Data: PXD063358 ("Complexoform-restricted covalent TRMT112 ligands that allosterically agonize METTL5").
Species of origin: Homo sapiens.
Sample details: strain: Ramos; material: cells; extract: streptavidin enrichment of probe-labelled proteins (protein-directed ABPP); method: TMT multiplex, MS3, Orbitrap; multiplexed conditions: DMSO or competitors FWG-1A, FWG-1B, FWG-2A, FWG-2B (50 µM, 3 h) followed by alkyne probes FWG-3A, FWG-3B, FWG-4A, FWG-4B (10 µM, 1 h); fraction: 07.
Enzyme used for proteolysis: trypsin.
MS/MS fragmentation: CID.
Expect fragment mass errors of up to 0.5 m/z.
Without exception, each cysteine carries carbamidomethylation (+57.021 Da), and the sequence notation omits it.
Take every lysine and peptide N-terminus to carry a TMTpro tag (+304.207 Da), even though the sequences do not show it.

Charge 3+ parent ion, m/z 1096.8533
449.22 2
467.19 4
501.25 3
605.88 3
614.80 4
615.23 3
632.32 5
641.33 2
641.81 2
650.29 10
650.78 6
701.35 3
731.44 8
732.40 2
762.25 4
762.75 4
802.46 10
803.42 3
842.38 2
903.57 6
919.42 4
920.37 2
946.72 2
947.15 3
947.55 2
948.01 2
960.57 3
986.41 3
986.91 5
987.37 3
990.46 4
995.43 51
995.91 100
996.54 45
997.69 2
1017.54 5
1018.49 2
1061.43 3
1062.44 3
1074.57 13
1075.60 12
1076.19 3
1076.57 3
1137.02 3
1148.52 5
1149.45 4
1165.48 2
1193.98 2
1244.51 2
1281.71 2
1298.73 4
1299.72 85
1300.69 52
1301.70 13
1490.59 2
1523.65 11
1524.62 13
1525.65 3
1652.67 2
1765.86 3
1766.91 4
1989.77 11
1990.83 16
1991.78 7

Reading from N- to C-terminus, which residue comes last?
R, that is, arginine.

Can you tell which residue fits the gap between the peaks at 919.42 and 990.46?
The peaks are 71.04 apart, matching alanine (A) with residue mass 71.04.

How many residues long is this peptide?
Its length is 29 residues.

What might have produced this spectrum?
QAQVATGGGPGAPPGSQPDYSAAW[Dioxidation]AEYYR, good, 90%

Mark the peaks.
y(17)^2+ 995.91
b(12) 1299.72
b(12) isotope 1300.69
y(17) isotope 1990.83
b(9) 1074.57
y(12) isotope 1524.62
b(9) isotope 1075.60
y(17) 1989.77
y(12) 1523.65
b(12)^2+ 650.29
b(5) 802.46
b(4) 731.44
b(6) 903.57
b(8) 1017.54
b(3) 632.32
y(9) 1148.52
y(6) 919.42
y(9) isotope 1149.45
y(7) 990.46
y(12)^2+ 762.25
y(3) 501.25
y(8) 1061.43
y(17)-H2O^2+ 986.41
y(16)^2+ 947.15
b(7) 960.57
y(5) 701.35
b(17) 1765.86
b(5) isotope 803.42
y(23)^2+ 1193.98
b(8) isotope 1018.49
y(24)^2+ 1244.51
b(4) isotope 732.40
b(12)-H2O 1281.71
y(6) isotope 920.37